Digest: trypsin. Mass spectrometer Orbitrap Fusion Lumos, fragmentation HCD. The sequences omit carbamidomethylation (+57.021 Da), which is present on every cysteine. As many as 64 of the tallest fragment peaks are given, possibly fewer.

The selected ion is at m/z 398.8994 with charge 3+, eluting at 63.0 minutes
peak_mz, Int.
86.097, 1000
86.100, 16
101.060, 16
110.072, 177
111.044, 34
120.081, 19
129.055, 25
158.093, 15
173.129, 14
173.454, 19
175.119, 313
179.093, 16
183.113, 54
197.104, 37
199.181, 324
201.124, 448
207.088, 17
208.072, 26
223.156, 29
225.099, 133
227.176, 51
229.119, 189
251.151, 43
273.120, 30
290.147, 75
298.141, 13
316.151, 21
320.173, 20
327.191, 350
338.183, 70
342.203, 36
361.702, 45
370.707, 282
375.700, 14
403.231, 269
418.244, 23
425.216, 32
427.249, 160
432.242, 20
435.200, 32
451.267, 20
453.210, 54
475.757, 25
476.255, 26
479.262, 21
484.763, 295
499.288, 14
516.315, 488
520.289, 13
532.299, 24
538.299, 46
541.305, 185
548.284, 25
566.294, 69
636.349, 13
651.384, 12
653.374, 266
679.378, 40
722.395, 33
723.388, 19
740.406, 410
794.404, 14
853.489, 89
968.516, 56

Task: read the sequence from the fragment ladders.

Neutral mass 1193.676 Da (precursor m/z 398.8994, 3+).

The y series goes from the C-terminus, and its starting value is water plus a proton (19.018):
y1 175.119: +156.101 = R
y2 290.147: +115.028 = D
y3 403.231: +113.084 = L/I
y4 516.315: +113.084 = L/I
y5 653.374: +137.059 = H
y6 740.406: +87.032 = S
y7 853.489: +113.083 = L/I
y8 968.516: +115.027 = D
Delta mass, final y ion to intact peptide (MH+): 226.17 = maybe L/I + L/I

b ladder as read from the N-terminus, with a proton (1.007) as the base:
b2 227.176: +226.169 = maybe L/I + L/I
b3 342.203: +115.027 = D
b ion 679.378: +337.175 = residues left unassigned

The steps fix (226.169 Da)DLSHLLDR, where a mass stands for residues that they leave open. L = Leu or Ile.

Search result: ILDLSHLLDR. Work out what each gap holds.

226.169: IL, 226.168 by calculation
Calculated mass 1193.677 Da; observed 1193.676 Da.

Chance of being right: 99%
Peaks accounted for:
Imm-L/I: 86.097
y(4): 516.315
int. LS: 201.124
y(6): 740.406
y(5) 2+: 327.191
a(2): 199.181
y(1): 175.119
y(8) 2+: 484.763
y(6) 2+: 370.707
y(3): 403.231
y(5): 653.374
int. LD: 229.119
y(9) 2+: 541.305
Imm-H: 110.072
y(7) 2+: 427.249
int. SH: 225.099
y(7): 853.489
y(2): 290.147
int. LSH: 338.183
y(8): 968.516
int. DLSH: 453.210
int. LS-H2O: 183.113
b(2): 227.176
y(6)-H2O 2+: 361.702
int. HL: 251.151
b(6): 679.378
int. SH-CO: 197.104
b(3): 342.203
y(6)-H2O: 722.395
y(2)-NH3: 273.120
int. HL-CO: 223.156
y(8)-H2O 2+ isotope: 476.255
y(8)-H2O 2+: 475.757
y(9)-H2O 2+: 532.299
y(7)-H2O 2+: 418.244
int. DLS: 316.151
int. HLLD: 479.262
int. LSH-H2O: 320.173
int. LSHL: 451.267
int. SH-H2O: 207.088
y(1)-NH3: 158.093
y(4)-NH3: 499.288
int. LS-CO: 173.129
y(5)-NH3: 636.349
int. DLS-H2O: 298.141
a(6): 651.384